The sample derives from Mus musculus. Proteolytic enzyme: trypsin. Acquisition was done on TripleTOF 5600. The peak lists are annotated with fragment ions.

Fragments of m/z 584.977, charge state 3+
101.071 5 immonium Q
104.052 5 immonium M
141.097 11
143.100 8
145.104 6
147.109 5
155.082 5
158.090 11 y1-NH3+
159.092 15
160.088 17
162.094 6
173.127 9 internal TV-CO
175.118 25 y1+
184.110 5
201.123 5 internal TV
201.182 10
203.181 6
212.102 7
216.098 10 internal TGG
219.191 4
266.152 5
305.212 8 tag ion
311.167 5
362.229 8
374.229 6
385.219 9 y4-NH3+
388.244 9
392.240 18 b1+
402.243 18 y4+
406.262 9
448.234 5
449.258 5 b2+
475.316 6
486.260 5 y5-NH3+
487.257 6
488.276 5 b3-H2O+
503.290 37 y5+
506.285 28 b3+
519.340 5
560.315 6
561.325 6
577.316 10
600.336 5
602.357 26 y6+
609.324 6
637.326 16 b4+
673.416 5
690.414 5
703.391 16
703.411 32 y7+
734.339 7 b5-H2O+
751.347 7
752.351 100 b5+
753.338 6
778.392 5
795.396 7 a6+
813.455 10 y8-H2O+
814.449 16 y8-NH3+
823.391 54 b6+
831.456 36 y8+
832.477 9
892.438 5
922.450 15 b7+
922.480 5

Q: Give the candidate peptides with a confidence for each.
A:
1) (itraq8)-SGGMDAVQTVTGGLR (confidence 99%)

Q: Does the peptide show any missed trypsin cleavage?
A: No.